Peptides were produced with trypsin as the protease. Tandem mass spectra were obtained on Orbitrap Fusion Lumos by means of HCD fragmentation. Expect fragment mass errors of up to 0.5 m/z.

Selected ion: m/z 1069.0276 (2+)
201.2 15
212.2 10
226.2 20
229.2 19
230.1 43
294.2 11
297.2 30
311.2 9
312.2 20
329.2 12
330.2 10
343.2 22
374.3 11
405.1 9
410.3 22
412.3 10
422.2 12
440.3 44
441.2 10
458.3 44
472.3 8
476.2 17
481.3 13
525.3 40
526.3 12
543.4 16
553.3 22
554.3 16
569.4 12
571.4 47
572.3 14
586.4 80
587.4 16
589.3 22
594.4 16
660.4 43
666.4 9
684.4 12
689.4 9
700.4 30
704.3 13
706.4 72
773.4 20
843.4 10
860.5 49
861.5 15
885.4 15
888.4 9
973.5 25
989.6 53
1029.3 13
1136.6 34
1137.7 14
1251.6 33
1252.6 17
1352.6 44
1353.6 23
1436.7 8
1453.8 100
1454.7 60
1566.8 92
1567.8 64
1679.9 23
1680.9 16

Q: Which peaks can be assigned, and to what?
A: y3 +NLK = 374.3; y5 +PD = 586.4; y6 +N = 700.4; y7 +C(cam) = 860.5; y8 +I = 973.5; y9 +Y = 1136.6; y10 +D = 1251.6; y11 +T = 1352.6; y12 +T = 1453.8; y13 +I = 1566.8; y14 +I = 1679.9; b2 +EV = 229.2; b4 +TQ = 458.3; b5 +I = 571.4; b6 +I = 684.4; y4-NH3 = 472.3; y7-NH3 = 843.4; y12-NH3 = 1436.7; b2-NH3 = 212.2; b3-H2O = 312.2; b4-H2O = 440.3; b5-H2O = 553.3; b6-H2O = 666.4; a2 = 201.2; a5 = 543.4; b5 isotope = 572.3; y5 isotope = 587.4; y7 isotope = 861.5; y9 isotope = 1137.7; y10 isotope = 1252.6; y11 isotope = 1353.6; y12 isotope = 1454.7; y13 isotope = 1567.8; y14 isotope = 1680.9

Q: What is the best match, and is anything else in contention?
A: EVTQIITTDYIC(cam)NPDNLK
Conf.: high, 99%

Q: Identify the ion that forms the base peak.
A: m/z 1453.8 is identified as y12, representing the last 12 residues (TTDYICNPDNLK), charge 1+.

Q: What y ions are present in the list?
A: y3, y5, y6, y7, y8, y9, y10, y11, y12, y13 and y14.

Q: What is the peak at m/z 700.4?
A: Assignment for m/z 700.4: y6, i.e. the last 6 residues (NPDNLK), charge 1+.

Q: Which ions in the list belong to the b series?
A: b2, b4, b5 and b6.